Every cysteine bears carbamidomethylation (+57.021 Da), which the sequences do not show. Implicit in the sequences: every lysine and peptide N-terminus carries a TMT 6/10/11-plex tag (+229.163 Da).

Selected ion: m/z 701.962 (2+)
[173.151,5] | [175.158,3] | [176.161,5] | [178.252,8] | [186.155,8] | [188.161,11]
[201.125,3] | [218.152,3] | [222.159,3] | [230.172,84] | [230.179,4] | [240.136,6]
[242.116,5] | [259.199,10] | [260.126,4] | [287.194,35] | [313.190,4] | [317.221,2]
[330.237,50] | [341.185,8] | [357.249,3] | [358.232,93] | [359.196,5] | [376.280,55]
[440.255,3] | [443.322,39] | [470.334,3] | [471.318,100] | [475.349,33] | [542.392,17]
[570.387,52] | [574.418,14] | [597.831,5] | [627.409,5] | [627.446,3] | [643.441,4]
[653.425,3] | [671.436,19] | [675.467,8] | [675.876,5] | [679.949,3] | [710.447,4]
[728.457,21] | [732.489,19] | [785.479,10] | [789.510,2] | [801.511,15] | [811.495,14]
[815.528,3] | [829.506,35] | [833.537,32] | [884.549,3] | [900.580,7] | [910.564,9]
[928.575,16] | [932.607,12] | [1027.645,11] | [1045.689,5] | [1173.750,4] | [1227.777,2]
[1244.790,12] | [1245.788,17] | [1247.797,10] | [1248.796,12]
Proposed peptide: GALVTGTVVK
Est. probability: 99%
Chemical formula: C58[13C]8H117N13[15N]2O17; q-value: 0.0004; Protein's organism: Desulfitobacterium hafniense; Neutral mass: 1401.909 Da; Residues the ladder does not order: none
Peak identities: int VT 201.125, intact tag 230.172, int TGT-H2O 242.116, a1 259.199, int TGT 260.126, b1 287.194, a2 330.237, b2 358.232, int VTGT 359.196, y1 376.280, a3 443.322, b3 471.318, y2 475.349, a4 542.392, b4 570.387, y3 574.418, a5 643.441, b5-H2O 653.425, b5 671.436, y4 675.467, b6-H2O 710.447, b6 728.457, y5 732.489, a7 801.511, b7-H2O 811.495, y6-H2O 815.528, b7 829.506, y6 833.537, a8 900.580, b8-H2O 910.564, b8 928.575, y7 932.607, b9 1027.645, y8 1045.689

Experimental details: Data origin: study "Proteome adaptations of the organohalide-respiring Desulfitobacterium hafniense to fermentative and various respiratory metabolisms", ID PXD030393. The biological source of the sample is Desulfitobacterium hafniense DCB-2. Conditions of this sample: strain: DCB-2; material: cells; extract: OFF-Gel peptide fraction; fraction: 12. Peptides were generated by digestion with trypsin. Precursors were fragmented using HCD; instrument: Orbitrap Fusion Lumos.